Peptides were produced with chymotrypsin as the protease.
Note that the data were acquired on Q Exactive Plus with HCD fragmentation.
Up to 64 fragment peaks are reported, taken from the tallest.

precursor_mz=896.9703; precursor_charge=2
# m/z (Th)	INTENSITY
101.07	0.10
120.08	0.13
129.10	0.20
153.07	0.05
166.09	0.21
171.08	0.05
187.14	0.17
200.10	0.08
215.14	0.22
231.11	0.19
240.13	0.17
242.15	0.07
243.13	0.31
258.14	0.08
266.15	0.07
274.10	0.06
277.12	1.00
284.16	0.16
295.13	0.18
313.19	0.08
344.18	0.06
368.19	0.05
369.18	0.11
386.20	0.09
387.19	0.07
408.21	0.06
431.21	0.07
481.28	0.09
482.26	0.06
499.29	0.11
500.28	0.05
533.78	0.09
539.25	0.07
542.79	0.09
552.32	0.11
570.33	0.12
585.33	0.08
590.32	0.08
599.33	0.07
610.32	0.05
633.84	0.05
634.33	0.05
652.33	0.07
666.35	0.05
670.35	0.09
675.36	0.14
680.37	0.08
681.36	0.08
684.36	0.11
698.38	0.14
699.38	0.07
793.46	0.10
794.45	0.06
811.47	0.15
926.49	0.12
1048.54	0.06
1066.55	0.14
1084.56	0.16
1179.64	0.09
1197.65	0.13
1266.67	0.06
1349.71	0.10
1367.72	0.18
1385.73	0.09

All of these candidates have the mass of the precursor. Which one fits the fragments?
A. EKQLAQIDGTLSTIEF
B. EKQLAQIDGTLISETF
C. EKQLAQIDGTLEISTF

Candidate A, EKQLAQIDGTLSTIEF. b and y ion matches: 15 for A, 13 for B and 12 for C.

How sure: very strong, 99%
Ion assignments: 101.07 -> immonium Q, 120.08 -> immonium F, 166.09 -> y(1), 187.14 -> internal TL-CO, 200.10 -> internal AQ, 215.14 -> internal TL, 240.13 -> b(2)-H2O, 242.15 -> internal QL, 243.13 -> internal IE, 258.14 -> b(2), 274.10 -> internal DGT, 277.12 -> y(2)-H2O, 295.13 -> y(2), 313.19 -> internal QLA, 344.18 -> internal TIE, 368.19 -> b(3)-H2O, 369.18 -> b(3)-NH3, 386.20 -> b(3), 387.19 -> internal IDGT, 408.21 -> y(3), 431.21 -> internal STIE, 481.28 -> b(4)-H2O, 482.26 -> b(4)-NH3, 499.29 -> b(4), 533.78 -> b(10)-H2O^2, 542.79 -> b(10)^2, 552.32 -> b(5)-H2O, 570.33 -> b(5), 590.32 -> b(11)-H2O^2, 599.33 -> b(11)^2, 633.84 -> b(12)-H2O^2, 634.33 -> b(12)-NH3^2, 680.37 -> b(6)-H2O, 681.36 -> b(6)-NH3, 684.36 -> b(13)-H2O^2, 698.38 -> b(6), 793.46 -> b(7)-H2O, 811.47 -> b(7), 926.49 -> b(8), 1066.55 -> b(10)-H2O, 1084.56 -> b(10), 1179.64 -> b(11)-H2O, 1197.65 -> b(11), 1266.67 -> b(12)-H2O, 1367.72 -> b(13)-H2O, 1385.73 -> b(13)